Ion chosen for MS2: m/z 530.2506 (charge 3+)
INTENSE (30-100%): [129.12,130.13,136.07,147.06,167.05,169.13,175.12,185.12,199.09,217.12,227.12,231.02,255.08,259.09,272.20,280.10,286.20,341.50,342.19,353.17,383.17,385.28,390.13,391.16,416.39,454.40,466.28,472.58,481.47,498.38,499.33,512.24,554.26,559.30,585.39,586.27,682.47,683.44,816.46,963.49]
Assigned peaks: no assignments
Call: unknown
Neutral mass: 1587.730 Da

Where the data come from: Organism: Mus musculus. Analysis was carried out on Orbitrap Fusion Lumos. Fragment m/z values are accurate only to about 0.5.